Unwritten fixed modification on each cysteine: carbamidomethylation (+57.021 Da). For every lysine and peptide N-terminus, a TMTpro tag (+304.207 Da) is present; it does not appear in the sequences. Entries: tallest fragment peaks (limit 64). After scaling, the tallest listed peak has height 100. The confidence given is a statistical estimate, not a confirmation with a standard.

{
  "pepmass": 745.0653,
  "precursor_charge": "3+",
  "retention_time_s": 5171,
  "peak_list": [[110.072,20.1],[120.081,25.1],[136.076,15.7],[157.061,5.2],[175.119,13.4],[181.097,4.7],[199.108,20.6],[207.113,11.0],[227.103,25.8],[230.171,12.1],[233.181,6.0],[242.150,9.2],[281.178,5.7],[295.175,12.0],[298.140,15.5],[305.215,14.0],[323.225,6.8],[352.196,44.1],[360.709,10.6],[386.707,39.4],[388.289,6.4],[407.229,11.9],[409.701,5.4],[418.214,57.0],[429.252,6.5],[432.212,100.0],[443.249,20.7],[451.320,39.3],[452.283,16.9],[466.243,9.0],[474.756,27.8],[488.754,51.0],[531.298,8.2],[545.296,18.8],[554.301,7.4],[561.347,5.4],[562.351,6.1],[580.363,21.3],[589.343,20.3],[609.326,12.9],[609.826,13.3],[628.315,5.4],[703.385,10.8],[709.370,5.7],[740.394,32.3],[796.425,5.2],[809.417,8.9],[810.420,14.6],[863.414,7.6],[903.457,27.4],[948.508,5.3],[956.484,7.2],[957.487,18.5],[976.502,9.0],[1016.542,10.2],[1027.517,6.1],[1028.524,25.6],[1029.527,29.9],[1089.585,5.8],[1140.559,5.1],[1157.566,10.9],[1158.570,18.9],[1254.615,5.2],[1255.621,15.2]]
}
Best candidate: FHNCLIQLYCEK
Assignment confidence: confident, 99%
Modified residues: only the fixed ones; Molecular formula: C88[13C]14H159N21[15N]4O26S2; Theoretical neutral mass: 2232.1681 Da; Precursor mass error: +2.7 ppm; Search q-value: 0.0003; Organism: Homo sapiens; Neutral mass: 2232.174 Da; Order not shown by the fragments: none
Fragment ions:
110.072,imm(H)
120.081,imm(F)
136.076,imm(Y)
242.150,int(IQ)
295.175,b2(2+)
305.215,intact tag
352.196,b3(2+)
432.212,b4(2+)
451.320,y1
452.283,b1
488.754,b5(2+)
545.296,b6(2+)
561.347,a2
562.351,y2-18
580.363,y2
589.343,b2
609.326,b7(2+)
609.826,b7(2+)+i
703.385,b3
740.394,y3
863.414,b4
903.457,y4
948.508,a5
976.502,b5
1016.542,y5
1089.585,b6

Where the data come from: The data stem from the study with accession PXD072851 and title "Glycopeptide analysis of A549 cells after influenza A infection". Host proteins cross-linked to influenza A haemagglutinin were knocked down by siRNA in A549 cells, and the effect on the host proteome and on haemagglutinin glycosylation after infection was measured. Full proteome and glycopeptide-enriched samples were TMT-labelled, pooled and pre-fractionated before LC-MS/MS; these runs are full-proteome fractions of one TMT set. Conditions of this sample: organism: Homo sapiens; influenza A virus; strain: A549; material: cells; fraction: F14. Cleaved with trypsin. Frag. method: HCD.